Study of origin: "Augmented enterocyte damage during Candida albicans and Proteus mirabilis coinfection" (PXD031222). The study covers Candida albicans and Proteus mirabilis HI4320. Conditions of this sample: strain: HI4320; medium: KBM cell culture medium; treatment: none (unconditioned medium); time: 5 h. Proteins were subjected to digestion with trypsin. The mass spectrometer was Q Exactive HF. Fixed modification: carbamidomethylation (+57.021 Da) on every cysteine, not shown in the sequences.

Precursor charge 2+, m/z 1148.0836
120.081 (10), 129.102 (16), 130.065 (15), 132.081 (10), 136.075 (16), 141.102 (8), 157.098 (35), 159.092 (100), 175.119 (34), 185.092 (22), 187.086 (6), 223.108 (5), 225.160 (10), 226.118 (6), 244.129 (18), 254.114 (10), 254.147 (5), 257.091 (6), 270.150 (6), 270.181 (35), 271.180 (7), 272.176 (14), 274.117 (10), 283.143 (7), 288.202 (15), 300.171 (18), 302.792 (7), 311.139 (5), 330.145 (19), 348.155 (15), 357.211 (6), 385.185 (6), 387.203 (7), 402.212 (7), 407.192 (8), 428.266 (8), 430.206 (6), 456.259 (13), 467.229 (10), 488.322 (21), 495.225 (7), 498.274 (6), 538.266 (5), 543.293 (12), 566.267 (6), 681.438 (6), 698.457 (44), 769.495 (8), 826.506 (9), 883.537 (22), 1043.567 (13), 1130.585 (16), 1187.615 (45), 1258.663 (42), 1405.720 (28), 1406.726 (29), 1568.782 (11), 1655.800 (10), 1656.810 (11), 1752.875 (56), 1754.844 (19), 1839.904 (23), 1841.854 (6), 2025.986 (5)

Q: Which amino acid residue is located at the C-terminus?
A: The residue is arginine (R).

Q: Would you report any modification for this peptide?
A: No, none.

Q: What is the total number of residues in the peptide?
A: The peptide has 22 residues.

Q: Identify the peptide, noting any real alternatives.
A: GVLWSPSYFAGSCGGAPISIIR (99%)

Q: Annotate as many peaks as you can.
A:
mz,ion
120.081,imm. F
129.102,a2
136.075,imm. Y
157.098,b2
159.092,imm. W
175.119,y1
185.092,internal SP
226.118,internal GAP
270.181,b3
271.180,y2-NH3
272.176,internal LW-CO
274.117,internal WS
283.143,internal GGAP
288.202,y2
300.171,internal LW
311.139,internal YF
330.145,internal PSY-H2O
348.155,internal PSY
387.203,internal LWS
428.266,a4
456.259,b4
488.322,y4
495.225,internal PSYF
543.293,b5
681.438,y6-NH3
698.457,y6
769.495,y7
826.506,y8
883.537,y9
1043.567,y10
1130.585,y11
1187.615,y12
1258.663,y13
1405.720,y14
1406.726,y14 13C
1568.782,y15
1655.800,y16
1656.810,y16 13C
1752.875,y17
1839.904,y18
2025.986,y19

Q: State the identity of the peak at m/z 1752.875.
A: The peak at m/z 1752.875 belongs to y17, i.e. the last 17 residues (PSYFAGSCGGAPISIIR), charge 1+.

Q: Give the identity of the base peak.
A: The identity of the m/z 159.092 peak is imm. W: the immonium ion of tryptophan.